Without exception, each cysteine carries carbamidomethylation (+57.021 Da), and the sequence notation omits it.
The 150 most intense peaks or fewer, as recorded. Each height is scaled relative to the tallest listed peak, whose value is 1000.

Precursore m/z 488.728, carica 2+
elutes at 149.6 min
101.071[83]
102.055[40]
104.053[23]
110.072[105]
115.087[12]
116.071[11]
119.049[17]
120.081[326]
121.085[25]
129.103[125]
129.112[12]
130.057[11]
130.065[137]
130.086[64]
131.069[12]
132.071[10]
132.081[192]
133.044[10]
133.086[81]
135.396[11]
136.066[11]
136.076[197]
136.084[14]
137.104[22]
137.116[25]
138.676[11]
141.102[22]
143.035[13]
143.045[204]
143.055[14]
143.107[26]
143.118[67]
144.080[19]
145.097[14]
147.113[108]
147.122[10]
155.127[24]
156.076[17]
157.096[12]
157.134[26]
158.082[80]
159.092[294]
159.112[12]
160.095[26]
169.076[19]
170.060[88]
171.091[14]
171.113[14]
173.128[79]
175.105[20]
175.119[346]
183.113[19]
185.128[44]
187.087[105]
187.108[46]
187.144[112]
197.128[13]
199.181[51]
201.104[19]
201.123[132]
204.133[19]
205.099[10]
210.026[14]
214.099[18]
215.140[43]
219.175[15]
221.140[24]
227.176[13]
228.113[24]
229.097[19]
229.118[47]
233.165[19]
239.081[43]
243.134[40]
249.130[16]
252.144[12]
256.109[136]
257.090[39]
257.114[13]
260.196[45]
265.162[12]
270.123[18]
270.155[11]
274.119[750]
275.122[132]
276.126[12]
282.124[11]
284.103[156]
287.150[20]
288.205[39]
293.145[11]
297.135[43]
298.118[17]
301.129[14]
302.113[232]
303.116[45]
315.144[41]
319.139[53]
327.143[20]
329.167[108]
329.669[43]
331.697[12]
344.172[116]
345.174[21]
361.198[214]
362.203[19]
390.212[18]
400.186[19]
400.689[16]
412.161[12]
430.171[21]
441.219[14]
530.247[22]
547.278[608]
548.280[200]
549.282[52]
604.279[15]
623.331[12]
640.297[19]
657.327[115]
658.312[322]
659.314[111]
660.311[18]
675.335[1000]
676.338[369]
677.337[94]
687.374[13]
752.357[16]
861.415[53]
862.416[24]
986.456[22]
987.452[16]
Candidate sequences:
1) N(deam)WQWWR, 0.99
PTMs: deamidation on N1; Matched intensity: 57%; Cleavages seen: 5 of 5; Order not fixed by the main ion series: none
Annotated peaks:
ion	m/z
y1	175.119
y2	361.198
y3	547.278
y4	675.335
y5	861.415
b2	302.113
b3	430.171
y2-NH3	344.172
y3-NH3	530.247
y4-H2O	657.327
y4-NH3	658.312
b2-H2O	284.103
b3-H2O	412.161
a2	274.119
WQ-CO internal	287.150
WQ internal	315.144
imm. Q	101.071
imm. W	159.092
imm. W M+1	160.095
a2 M+1	275.122
a2 M+2	276.126
b2 M+1	303.116
y2-NH3 M+1	345.174
y2 M+1	362.203
y3 M+1	548.280
y3 M+2	549.282
y4-NH3 M+1	659.314
y4 M+1	676.338
y4 M+2	677.337
y5 M+1	862.416

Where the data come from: Material from Homo sapiens was analysed. Sample details: material: prostate tissue, FFPE radical prostatectomy; extract: whole cell protein extract, FASP digest; method: super-SILAC spike-in, SAX fractionation, Q Exactive. Protein cleavage by trypsin. Dissociation method: HCD.